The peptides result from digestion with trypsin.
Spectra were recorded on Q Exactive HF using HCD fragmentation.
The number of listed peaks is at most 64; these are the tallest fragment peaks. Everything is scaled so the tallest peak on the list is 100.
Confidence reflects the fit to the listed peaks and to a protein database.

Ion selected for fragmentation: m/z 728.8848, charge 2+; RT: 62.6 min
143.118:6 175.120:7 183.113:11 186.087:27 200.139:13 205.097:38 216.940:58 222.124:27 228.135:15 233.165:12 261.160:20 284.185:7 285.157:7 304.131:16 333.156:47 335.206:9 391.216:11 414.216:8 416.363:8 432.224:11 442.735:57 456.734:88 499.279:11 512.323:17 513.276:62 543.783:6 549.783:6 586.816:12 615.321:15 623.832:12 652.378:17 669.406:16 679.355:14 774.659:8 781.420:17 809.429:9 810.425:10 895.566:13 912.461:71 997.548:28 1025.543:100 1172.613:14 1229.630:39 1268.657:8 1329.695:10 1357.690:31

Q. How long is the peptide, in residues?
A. Number of residues: 11.

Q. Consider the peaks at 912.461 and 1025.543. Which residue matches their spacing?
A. Peak-to-peak difference 113.082; matches leucine or isoleucine (L/I), residue mass 113.084.

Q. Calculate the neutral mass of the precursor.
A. From (m/z − 1.00728) × 2 we get 1455.755 Da.

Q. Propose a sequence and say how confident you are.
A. VQDERRQLQER
Confidence: highly likely, 95%

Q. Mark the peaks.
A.
175.120	y(1)+
200.139	a(2)+
228.135	b(2)+
414.216	y(3)-H2O+
432.224	y(3)+
456.734	b(7)++
513.276	b(8)++
615.321	y(9)++
679.355	y(10)++
912.461	b(7)+
997.548	a(8)+
1025.543	b(8)+
1229.630	y(9)+
1357.690	y(10)+

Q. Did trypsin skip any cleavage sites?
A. Yes, 2; the enzyme did not cut after R5 and R6.

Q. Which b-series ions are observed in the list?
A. b2, b7 and b8.

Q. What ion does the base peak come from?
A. The ion b(8)+ gives the peak at m/z 1025.543; it corresponds to the first 8 residues (VQDERRQL), charge 1+.

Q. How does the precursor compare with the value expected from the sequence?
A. Computed m/z 728.8844, giving +0.6 ppm error.